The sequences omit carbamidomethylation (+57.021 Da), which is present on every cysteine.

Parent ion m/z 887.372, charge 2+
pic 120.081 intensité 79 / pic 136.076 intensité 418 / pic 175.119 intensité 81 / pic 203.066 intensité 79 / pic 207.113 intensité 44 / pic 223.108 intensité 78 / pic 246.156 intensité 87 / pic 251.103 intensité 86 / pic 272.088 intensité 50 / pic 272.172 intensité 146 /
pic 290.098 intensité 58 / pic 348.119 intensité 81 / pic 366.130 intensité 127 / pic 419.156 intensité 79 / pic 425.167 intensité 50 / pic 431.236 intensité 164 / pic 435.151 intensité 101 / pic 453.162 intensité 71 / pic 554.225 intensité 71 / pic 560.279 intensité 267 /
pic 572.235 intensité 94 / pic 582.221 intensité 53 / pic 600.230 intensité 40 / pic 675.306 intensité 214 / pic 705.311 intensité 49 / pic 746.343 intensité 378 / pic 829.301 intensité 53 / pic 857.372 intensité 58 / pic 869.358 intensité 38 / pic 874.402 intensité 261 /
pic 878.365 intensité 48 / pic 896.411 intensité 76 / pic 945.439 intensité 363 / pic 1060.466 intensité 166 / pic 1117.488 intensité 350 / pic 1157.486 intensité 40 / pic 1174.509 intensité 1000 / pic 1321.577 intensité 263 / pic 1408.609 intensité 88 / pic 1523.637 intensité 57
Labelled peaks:
* 175.119 = y1 +R
* 246.156 = y2 +A
* 431.236 = y4 +GQ
* 560.279 = y5 +E
* 675.306 = y6 +D
* 746.343 = y7 +A
* 874.402 = y8 +Q
* 945.439 = y9 +A
* 1060.466 = y10 +D
* 1117.488 = y11 +G
* 1174.509 = y12 +G
* 1321.577 = y13 +F
* 1408.609 = y14 +S
* 1523.637 = y15 +D
* 251.103 = b2 +YS
* 366.130 = b3 +D
* 453.162 = b4 +S
* 600.230 = b5 +F
* 829.301 = b8 +GGD
* 857.372 = y8-NH3
* 1157.486 = y12-NH3
* 348.119 = b3-H2O
* 435.151 = b4-H2O
* 582.221 = b5-H2O
* 223.108 = a2
* 425.167 = a4
* 572.235 = a5
* 878.365 = prec-H2O++
* 203.066 = internal SD
* 272.088 = internal SDS-H2O
* 290.098 = internal SDS
* 120.081 = F immonium
* 136.076 = Y immonium
First choice: YSDSFGGDAQADEGQAR
Match confidence: 99%
Could also be: none in contention
Calculated monoisotopic mass: 1772.7238 Da
Matched intensity: 91%
Protein: DNA replication licensing factor MCM5 (MCM5, P33992)
Location: 11-27
Observed mass: 1772.729 Da

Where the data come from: The sample analysed here came from Homo sapiens. The study follows nerve growth factor (NGF)-induced TrkA signaling over time in human neuroblastoma SH-SY5Y cells with tetracycline-inducible TrkA expression. Triple SILAC-labelled cells were stimulated with NGF for different times and analysed at the phosphoproteome, interactome and proteome level, in biological replicates. Each run mixes three time points, one per SILAC label. The sample: strain: SH-SY5Y; material: cells; genotype: tetracycline-inducible TrkA expression, induced; treatment: NGF, unstimulated control (SILAC mix); method: Q Exactive, triple SILAC labelling; silac time points: 0, 10, 45 min. Tandem mass spectra were obtained by HCD.